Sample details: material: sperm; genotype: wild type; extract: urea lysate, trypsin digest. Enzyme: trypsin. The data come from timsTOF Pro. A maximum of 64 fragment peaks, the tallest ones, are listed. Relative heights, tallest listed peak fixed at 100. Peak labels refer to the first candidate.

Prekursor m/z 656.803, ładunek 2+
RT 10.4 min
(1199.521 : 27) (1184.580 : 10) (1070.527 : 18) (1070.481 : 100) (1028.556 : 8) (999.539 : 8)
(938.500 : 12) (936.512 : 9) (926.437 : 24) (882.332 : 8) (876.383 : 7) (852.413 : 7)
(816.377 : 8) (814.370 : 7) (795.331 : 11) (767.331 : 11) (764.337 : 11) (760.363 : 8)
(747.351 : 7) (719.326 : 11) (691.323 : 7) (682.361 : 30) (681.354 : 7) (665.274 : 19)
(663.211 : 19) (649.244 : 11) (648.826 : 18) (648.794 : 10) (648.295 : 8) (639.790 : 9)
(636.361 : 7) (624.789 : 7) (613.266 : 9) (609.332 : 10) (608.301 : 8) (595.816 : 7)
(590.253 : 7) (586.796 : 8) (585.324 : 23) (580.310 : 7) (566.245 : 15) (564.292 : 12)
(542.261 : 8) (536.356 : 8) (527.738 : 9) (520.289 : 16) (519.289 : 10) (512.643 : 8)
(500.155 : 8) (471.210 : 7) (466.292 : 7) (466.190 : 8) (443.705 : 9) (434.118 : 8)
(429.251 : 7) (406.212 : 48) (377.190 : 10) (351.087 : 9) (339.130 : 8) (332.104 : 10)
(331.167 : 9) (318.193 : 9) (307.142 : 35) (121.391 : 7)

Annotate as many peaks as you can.
ion	m/z
y2+ +C[Carbamidomethyl]K	307.142
y3+ +V	406.212
y4+ +L	519.289
y5+ +Y	682.361
y7+ +DE	926.437
y9+ +GS	1070.481
y10+ +E	1199.521
prec-NH3++	648.295
prec-NH3++ M+1	648.794

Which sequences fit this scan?
LEGSDEYLVC[Carbamidomethyl]K
Reliability: 99%
Not ruled out: -

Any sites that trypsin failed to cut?
None were missed.

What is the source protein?
Immunoglobulin heavy constant mu (Ighm, P01872), residues 79 to 89; number of other genes with the same peptide: 1.